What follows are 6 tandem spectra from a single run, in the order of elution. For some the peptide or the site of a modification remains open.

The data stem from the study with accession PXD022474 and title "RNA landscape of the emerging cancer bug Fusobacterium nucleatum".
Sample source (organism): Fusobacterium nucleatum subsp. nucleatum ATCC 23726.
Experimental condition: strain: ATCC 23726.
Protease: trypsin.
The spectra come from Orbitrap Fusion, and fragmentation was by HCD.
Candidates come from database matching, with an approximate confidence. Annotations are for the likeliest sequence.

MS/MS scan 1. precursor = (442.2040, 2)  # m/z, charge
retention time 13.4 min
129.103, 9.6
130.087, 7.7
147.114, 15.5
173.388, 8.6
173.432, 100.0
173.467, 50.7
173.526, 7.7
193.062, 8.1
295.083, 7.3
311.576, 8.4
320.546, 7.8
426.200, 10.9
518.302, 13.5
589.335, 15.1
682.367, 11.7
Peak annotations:
y_1 147.114
y_5 518.302
y_6 589.335
b_2 295.083
y_1-H2O 129.103
y_1-NH3 130.087
Candidates:
- M(ox)M(ox)ASQGVK [60%]
- another sequence or form [40%]

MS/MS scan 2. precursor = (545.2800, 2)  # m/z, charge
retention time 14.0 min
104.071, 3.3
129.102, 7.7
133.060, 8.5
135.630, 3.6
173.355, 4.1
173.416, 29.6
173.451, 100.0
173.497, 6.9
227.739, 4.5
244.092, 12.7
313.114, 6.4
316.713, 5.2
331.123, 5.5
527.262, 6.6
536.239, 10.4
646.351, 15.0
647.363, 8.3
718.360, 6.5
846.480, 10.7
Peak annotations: no ion series assigned
Candidates: none found

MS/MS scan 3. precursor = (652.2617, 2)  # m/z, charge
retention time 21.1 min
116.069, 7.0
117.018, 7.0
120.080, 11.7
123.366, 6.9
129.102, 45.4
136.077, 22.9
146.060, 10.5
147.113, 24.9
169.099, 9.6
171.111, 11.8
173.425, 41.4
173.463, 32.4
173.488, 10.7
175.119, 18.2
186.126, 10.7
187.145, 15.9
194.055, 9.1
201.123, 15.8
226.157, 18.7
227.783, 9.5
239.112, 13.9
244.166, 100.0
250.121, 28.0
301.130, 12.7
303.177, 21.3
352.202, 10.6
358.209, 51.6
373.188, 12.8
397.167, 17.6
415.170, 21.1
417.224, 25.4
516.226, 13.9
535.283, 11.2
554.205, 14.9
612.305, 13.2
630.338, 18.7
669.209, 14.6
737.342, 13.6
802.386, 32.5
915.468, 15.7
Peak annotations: no ion series assigned
Candidates: none found

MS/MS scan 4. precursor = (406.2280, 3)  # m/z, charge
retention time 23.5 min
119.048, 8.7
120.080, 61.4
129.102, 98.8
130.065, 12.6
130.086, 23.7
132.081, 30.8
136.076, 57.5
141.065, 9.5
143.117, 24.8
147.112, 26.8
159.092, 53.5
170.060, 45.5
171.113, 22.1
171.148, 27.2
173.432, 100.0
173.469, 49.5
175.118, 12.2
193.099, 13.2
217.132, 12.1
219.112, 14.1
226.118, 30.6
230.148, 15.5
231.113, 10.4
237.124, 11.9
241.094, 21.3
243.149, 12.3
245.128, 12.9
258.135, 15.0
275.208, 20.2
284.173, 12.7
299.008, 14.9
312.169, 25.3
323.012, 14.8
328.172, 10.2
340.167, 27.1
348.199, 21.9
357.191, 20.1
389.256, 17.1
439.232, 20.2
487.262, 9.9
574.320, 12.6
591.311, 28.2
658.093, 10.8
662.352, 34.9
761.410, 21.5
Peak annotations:
y_1 147.112
y_2 275.208
y_3 389.256
y_5 591.311
y_6 662.352
y_7 761.410
b_3 357.191
y_1-H2O 129.102
y_1-NH3 130.086
Imm-W 159.092
Candidates:
- WAVVVASDNKK [98%]
Elemental formula: C55H89N15O16; Precursor error: +0.8 ppm; Protein's organism: Fusobacterium nucleatum; Stretches of unproven order: W1-V3, S7-D8

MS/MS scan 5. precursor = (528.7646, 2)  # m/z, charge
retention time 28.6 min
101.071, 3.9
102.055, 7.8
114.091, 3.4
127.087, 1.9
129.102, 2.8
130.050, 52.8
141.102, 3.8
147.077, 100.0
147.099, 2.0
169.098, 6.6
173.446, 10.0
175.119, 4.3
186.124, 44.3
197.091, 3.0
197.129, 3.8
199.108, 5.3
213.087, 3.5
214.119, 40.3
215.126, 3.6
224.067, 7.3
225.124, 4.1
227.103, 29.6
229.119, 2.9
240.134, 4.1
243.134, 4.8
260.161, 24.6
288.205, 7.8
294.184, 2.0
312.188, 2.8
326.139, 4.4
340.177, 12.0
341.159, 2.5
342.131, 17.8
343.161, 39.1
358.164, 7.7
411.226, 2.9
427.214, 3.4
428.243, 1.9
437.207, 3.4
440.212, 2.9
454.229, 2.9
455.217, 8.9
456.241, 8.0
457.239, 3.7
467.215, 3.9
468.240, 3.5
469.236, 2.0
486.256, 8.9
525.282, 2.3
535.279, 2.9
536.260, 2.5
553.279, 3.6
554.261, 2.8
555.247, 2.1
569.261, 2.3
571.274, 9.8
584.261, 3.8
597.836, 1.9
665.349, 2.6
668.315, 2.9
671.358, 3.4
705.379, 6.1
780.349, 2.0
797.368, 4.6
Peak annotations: no ion series assigned
Candidates: unidentified

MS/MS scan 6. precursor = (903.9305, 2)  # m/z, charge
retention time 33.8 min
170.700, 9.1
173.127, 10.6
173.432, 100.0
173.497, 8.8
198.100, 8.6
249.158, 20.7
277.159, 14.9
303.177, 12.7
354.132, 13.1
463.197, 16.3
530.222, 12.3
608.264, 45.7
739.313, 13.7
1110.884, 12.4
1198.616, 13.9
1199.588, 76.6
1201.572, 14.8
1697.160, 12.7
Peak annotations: no ion series assigned
Candidates: not identified